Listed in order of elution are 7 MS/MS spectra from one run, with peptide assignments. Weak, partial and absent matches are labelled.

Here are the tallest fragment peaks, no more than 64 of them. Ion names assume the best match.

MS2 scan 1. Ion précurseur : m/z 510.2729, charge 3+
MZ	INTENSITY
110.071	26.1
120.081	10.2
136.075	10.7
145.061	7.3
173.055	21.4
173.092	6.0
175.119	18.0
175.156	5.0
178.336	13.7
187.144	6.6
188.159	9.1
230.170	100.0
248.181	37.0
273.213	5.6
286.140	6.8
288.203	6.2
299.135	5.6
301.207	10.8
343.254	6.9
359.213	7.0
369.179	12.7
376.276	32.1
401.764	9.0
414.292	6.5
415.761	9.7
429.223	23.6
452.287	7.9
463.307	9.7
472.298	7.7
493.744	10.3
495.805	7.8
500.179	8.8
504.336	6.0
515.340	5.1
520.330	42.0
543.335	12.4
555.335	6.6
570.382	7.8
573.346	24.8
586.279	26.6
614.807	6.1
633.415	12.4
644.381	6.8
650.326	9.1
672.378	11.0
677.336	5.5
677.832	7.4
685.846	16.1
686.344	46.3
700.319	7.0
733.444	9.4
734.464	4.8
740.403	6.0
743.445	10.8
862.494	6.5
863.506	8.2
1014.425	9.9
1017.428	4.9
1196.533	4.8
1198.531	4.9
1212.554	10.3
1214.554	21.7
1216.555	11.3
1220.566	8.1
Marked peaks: 376.276 [y1+ +K[TMT6plex]], 504.336 [y2+ +Q], 429.223 [y5++ +AME[Cation:Na]], 493.744 [y6++ +E], 614.807 [y8++ +LE], 301.207 [b1+ +[TMT6plex]-A], 414.292 [b2+ +L], 543.335 [b3+ +E], 672.378 [b4+ +E], 273.213 [a1+], 515.340 [a3+], 644.381 [a4+], 230.170 [tag ion]
Peptide candidates:
  [TMT6plex]-ALEEAMEQK[TMT6plex] and a sodium ion in place of a proton (+21.982 Da), position not fixed by the fragments	fairly confident, 90%
Source protein: Myosin-9 (MYH9, P35579)
Protein positions: 1484-1492
Organism: Homo sapiens
Precursor neutral mass: 1527.797 Da

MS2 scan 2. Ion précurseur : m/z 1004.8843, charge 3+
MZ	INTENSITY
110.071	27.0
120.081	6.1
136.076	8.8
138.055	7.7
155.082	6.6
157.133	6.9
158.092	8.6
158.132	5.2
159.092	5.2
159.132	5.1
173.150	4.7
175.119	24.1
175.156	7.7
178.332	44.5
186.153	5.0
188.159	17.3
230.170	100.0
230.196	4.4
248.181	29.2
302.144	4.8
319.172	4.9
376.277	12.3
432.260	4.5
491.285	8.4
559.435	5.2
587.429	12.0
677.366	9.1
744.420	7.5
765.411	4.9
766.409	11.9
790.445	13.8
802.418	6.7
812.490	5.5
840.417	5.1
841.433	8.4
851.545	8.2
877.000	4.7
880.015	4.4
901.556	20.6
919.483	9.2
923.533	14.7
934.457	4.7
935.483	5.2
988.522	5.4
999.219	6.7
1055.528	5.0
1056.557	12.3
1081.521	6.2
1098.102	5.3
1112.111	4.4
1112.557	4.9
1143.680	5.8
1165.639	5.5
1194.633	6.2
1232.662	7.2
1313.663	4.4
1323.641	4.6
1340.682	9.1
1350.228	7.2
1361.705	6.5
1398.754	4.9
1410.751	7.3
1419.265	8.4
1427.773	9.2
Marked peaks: 175.119 [y1+ +R], 319.172 [y3+ +SG], 432.260 [y4+ +L], 677.366 [y7+ +ASS], 790.445 [y8+ +L], 919.483 [y9+ +E], 1232.662 [y12+ +LAE], 1361.705 [y13+ +E], 935.483 [y15++ +K[TMT6plex]E[Cation:Na]], 1056.557 [y17++ +LE], 587.429 [b1+ +[TMT6plex]-K[TMT6plex]], 901.556 [b4+ +QAD], 1143.680 [b6+ +LE], 1112.111 [b13++], 158.092 [y1-NH3+], 302.144 [y3-NH3+], 1410.751 [b20-H2O++], 559.435 [a1+], 999.219 [p-NH3+++], 230.170 [tag ion]
Peptide candidates:
  [TMT6plex]-K[TMT6plex]QADLEK[TMT6plex]EELAEELASSLSGR, carrying a sodium ion in place of a proton (+21.982 Da) at an undetermined site	fairly confident, 90%
Source protein: Myosin-11 (MYH11, P35749)
Protein positions: 1704-1724
Organism: Homo sapiens
Precursor neutral mass: 3011.631 Da

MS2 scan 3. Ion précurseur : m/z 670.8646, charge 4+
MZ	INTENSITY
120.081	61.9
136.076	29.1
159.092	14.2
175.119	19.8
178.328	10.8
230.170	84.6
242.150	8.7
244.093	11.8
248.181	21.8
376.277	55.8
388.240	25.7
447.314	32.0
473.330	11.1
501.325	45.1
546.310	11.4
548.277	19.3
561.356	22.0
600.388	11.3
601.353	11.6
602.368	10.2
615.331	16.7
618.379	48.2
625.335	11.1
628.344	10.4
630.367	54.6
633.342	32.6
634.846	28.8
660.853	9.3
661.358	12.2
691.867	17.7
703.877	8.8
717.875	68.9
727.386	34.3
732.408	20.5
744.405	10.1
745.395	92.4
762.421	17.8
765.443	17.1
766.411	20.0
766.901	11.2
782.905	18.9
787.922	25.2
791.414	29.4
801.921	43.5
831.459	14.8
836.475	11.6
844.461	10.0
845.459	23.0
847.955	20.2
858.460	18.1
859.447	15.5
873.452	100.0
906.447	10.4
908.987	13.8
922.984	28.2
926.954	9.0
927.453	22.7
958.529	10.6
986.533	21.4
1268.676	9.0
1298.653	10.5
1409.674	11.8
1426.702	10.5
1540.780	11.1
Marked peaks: 376.277 [y1+ +K[TMT6plex]], 447.314 [y2+ +A], 561.356 [y3+ +N], 618.379 [y4+ +G], 765.443 [y5+ +F], 1268.676 [y10+], 634.846 [y10++], 691.867 [y11++ +N], 727.386 [y12++ +A], 791.414 [y13++ +Q], 847.955 [y14++ +I], 388.240 [b2+ +[TMT6plex]-GT], 501.325 [b3+ +L], 630.367 [b4+ +E], 745.395 [b5+ +D], 873.452 [b6+ +Q], 986.533 [b7+ +I], 601.353 [y4-NH3+], 782.905 [y13-NH3++], 473.330 [a3+], 602.368 [a4+], 845.459 [a6+], 242.150 [internal QI], 244.093 [internal DQ], 120.081 [imm F], 230.170 [tag ion]
Peptide candidates:
  [TMT6plex]-GTLEDQIIQANPALEAFGNAK[TMT6plex] with a sodium ion in place of a proton (+21.982 Da) (unlocalised)	fairly confident, 90%
Precursor neutral mass: 2679.429 Da

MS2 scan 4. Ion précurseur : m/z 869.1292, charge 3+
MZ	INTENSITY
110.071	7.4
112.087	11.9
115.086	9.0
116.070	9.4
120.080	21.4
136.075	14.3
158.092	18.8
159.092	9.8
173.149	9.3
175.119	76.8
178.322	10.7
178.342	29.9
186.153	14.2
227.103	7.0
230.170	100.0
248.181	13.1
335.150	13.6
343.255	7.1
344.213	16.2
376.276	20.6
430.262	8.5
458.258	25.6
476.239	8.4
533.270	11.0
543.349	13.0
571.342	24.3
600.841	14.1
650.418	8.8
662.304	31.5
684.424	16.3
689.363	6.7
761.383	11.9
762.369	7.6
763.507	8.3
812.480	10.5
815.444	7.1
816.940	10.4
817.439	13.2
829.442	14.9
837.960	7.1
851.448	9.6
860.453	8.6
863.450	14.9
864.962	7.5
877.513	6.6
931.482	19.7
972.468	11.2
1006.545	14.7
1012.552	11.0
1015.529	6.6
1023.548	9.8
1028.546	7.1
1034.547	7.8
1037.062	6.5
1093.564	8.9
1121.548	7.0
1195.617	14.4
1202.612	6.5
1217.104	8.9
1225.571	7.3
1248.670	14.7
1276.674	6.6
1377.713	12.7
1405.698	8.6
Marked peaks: 175.119 [y1+ +R], 533.270 [y4+ +QTE], 662.304 [y5+ +E], 761.383 [y6+ +V], 860.453 [y7+ +V], 931.482 [y8+ +A], 600.841 [y10++ +LR], 344.213 [b1+ +[TMT6plex]-N], 458.258 [b2+ +N], 571.342 [b3+ +L], 684.424 [b4+ +L], 812.480 [b5+ +Q], 1034.547 [b7+ +AE[Cation:Na]], 1276.674 [b9+ +LE], 1405.698 [b10+ +E], 837.960 [b12++ +LR], 1037.062 [b16++], 158.092 [y1-NH3+], 829.442 [b12-NH3++], 864.962 [b13-NH3++], 1028.546 [b16-NH3++], 430.262 [a2+], 543.349 [a3+], 1006.545 [a7+], 1248.670 [a9+], 1377.713 [a10+], 863.450 [p-NH3+++], 112.087 [imm R-NH3], 230.170 [tag ion]
Peptide candidates:
  [TMT6plex]-NNLLQAELEELRAVVEQTER + a sodium ion in place of a proton (+21.982 Da) (site open)	fairly confident, 90%
Precursor neutral mass: 2604.366 Da

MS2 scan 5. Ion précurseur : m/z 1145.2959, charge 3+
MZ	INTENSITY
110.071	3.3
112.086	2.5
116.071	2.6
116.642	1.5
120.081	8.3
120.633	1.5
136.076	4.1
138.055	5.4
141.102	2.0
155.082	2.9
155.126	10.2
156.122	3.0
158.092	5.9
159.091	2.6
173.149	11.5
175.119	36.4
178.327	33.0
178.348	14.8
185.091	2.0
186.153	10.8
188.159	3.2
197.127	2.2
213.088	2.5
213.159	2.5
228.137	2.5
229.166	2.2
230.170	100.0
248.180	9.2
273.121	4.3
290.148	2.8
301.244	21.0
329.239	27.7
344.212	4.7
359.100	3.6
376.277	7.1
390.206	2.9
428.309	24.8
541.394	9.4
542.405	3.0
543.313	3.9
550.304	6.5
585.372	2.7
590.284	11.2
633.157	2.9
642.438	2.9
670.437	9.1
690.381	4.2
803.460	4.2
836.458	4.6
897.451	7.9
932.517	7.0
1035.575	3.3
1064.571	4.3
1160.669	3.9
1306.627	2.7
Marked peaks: 175.119 [y1+ +R], 290.148 [y2+ +D], 550.304 [y4+ +LF], 897.451 [y7+ +AFE], 329.239 [b1+ +[TMT6plex]-V], 428.309 [b2+ +V], 541.394 [b3+ +I], 670.437 [b4+ +E], 158.092 [y1-NH3+], 273.121 [y2-NH3+], 301.244 [a1+], 642.438 [a4+], 390.206 [internal IEF], 112.086 [imm R-NH3], 120.081 [imm F], 230.170 [tag ion]
Peptide candidates:
  [TMT6plex]-VVIEFNK[TMT6plex]DQLEEFK[TMT6plex]EAFELFDR with an M+1 precursor	fairly confident, 85%
Source protein: Myosin light chain 6B (MYL6B, P14649)
Protein positions: 57-78
Organism: Homo sapiens
Precursor neutral mass: 3432.866 Da (M+1 peak)

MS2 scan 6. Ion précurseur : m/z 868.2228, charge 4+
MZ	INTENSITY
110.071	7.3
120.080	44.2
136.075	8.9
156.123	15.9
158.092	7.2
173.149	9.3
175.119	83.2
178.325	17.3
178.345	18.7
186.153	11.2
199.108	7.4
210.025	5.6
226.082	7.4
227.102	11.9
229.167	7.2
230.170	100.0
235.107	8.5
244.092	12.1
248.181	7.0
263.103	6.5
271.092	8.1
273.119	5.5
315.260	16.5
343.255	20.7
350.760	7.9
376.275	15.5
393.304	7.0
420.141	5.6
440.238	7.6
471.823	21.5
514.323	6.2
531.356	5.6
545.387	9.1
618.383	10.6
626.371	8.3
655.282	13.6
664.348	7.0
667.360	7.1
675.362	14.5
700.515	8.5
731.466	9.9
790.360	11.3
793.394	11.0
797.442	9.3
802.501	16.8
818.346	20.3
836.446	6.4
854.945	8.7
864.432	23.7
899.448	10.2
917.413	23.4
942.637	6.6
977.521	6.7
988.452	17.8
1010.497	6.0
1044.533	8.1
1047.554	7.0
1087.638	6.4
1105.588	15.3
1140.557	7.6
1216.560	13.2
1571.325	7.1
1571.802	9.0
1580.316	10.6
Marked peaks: 175.119 [y1+ +R], 899.448 [y7+], 1140.557 [y16++], 343.255 [b1+ +[TMT6plex]-I], 700.515 [b2+ +K[TMT6plex]], 350.760 [b2++], 942.637 [b4+ +IE], 471.823 [b4++], 158.092 [y1-NH3+], 273.119 [y2-NH3+], 315.260 [a1+], 120.080 [imm F], 230.170 [tag ion]
Peptide candidates:
  [TMT6plex]-IK[TMT6plex]IEFTPEQIEEFK[TMT6plex]EAFMLFDR and a sodium ion in place of a proton (+21.982 Da), position not fixed by the fragments	tentative, 40%
Precursor neutral mass: 3468.862 Da

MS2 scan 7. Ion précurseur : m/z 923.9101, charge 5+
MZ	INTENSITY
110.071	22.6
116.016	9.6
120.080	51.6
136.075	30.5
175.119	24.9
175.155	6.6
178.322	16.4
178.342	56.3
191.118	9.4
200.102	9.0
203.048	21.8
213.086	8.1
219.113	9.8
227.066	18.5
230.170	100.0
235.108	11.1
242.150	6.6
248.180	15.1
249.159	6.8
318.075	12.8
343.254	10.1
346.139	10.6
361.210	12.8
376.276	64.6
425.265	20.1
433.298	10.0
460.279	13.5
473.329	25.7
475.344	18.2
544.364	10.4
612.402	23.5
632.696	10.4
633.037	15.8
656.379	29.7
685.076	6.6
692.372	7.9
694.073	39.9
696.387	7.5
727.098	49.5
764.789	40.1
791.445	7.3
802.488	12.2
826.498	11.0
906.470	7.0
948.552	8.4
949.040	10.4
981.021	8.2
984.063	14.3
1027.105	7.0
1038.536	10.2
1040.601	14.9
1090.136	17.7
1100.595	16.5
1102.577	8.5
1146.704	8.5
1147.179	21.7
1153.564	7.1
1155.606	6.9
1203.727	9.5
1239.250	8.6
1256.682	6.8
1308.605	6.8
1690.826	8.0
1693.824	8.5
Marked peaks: 376.276 [y1+ +K[TMT6plex]], 475.344 [y2+ +V], 612.402 [y3+ +H], 1100.595 [y7+], 425.265 [b3++ +[TMT6plex]-FK[TMT6plex]D], 696.387 [b8++], 948.552 [b10++ +FK[TMT6plex]], 632.696 [b10+++], 984.063 [b11++ +A], 656.379 [b11+++], 1040.601 [b12++ +L], 694.073 [b12+++], 1090.136 [b13++ +V], 727.098 [b13+++], 764.789 [b14+++ +L], 802.488 [b15+++ +I], 1153.564 [y17-NH3++], 191.118 [internal AF-CO], 200.102 [internal AQ], 219.113 [internal AF], 242.150 [internal LQ], 110.071 [imm H], 120.080 [imm F], 136.075 [imm Y], 230.170 [tag ion]
Peptide candidates:
  [TMT6plex]-FK[TMT6plex]DLGEENFK[TMT6plex]ALVLIAFAQYLQQC[Carbamidomethyl]PFEDHVK[TMT6plex] with an M+1 precursor	leaning, 65%
  [TMT6plex]-FK[TMT6plex]DLGEENFK[TMT6plex]ALVLIAFAQYLQ[Deamidated]QC[Carbamidomethyl]PFEDHVK[TMT6plex]	doubtful, 10%
  [TMT6plex]-FK[TMT6plex]DLGEENFK[TMT6plex]ALVLIAFAQ[Deamidated]YLQQC[Carbamidomethyl]PFEDHVK[TMT6plex]	doubtful, 10%
  [TMT6plex]-FK[TMT6plex]DLGEENFK[TMT6plex]ALVLIAFAQYLQQ[Deamidated]C[Carbamidomethyl]PFEDHVK[TMT6plex]	doubtful, 5%
Deamidation and a 13C precursor both add about 1 Da.
Source protein: Albumin (ALB, P02768)
Protein positions: 35-65
Organism: Homo sapiens
Precursor neutral mass: 4614.514 Da (M+1 peak)

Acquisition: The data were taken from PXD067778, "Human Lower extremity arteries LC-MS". Organism(s): Homo sapiens. The study screens proteins in lower extremity arteries from patients with type 2 diabetes and from non-diabetic controls to find therapeutic targets for diabetic vascular complications. Three diabetic and three control artery samples, obtained at amputation, were labelled with a 6-plex TMT and measured together in repeated injections. Conditions of this sample: material: lower extremity artery. For digestion, trypsin was used. Instrument: TripleTOF 5600, HCD.